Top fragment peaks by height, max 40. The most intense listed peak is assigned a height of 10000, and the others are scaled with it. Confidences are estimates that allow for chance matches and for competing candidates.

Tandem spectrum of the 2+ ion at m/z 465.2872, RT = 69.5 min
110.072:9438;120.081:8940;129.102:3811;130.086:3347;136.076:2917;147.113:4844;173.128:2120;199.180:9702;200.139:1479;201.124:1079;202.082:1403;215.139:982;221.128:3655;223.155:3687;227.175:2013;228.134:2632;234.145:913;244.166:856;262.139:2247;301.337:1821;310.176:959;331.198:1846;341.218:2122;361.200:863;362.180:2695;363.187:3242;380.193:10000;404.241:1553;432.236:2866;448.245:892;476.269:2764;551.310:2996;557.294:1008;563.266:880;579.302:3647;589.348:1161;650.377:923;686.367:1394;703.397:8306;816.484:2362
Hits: {"IINLLTDK": "99%"}
Modified residues: none
Chemical formula: C42H76N10O13
Matched intensity: 38%
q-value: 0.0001
Source protein: Lipopolysaccharide-responsive and beige-like anchor protein (Lrba, Q9ESE1)
Species: Mus musculus
Measured neutral mass: 928.560 Da
Assigned peaks:
110.072:9438 none;120.081:8940 none;129.102:3811 y1-H2O;130.086:3347 y1-NH3;136.076:2917 none;147.113:4844 y1;173.128:2120 none;199.180:9702 a2;200.139:1479 none;201.124:1079 none;202.082:1403 none;215.139:982 none;221.128:3655 none;223.155:3687 none;227.175:2013 b2;228.134:2632 none;234.145:913 none;244.166:856 none;262.139:2247 y2;301.337:1821 none;310.176:959 none;331.198:1846 none;341.218:2122 b3;361.200:863 none;362.180:2695 none;363.187:3242 y3;380.193:10000 none;404.241:1553 none;432.236:2866 none;448.245:892 none;476.269:2764 y4;551.310:2996 none;557.294:1008 none;563.266:880 none;579.302:3647 none;589.348:1161 none;650.377:923 none;686.367:1394 y6-NH3;703.397:8306 y6;816.484:2362 y7
Likely co-fragmented peptide: RGFAFVTFDDHDSVDK (4+, m/z 464.72): 361.20: b3, 432.24: b4, 563.27: y5, 579.30: b5

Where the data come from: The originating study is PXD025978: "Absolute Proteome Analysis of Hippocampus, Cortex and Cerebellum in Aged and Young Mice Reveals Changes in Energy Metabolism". The sample was sourced from Mus musculus. Sample details: strain: C57BL/10J; extract: SDS lysate, MED FASP LysC and trypsin digest. The peptides come from proteins digested with trypsin. The spectra come from Q Exactive HF, and fragmentation was by HCD.